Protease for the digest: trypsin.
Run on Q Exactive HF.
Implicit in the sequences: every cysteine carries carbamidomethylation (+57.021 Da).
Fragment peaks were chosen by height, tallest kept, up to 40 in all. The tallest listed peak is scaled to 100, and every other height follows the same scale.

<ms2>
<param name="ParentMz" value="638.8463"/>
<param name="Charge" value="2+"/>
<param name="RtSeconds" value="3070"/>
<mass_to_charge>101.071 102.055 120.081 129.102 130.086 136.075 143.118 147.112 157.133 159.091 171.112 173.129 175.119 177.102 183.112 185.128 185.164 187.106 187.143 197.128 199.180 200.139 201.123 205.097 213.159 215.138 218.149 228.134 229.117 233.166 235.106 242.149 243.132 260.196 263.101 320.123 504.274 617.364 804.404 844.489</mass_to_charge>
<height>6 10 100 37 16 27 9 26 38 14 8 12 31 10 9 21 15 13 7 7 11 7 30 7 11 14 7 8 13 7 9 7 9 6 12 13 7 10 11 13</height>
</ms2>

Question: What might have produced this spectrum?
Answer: FGDINLLLSER [0.99]

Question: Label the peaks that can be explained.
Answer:
imm E 102.055
imm F 120.081
y1 175.119
a2 177.102
b2 205.097
b3 320.123
y4 504.274
y5 617.364
y7 844.489

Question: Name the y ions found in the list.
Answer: y1, y4, y5 and y7.

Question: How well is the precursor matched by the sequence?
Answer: Error -3.3 ppm vs. calculated m/z 638.8484.

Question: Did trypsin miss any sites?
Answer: None present.

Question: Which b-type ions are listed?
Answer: b2 and b3.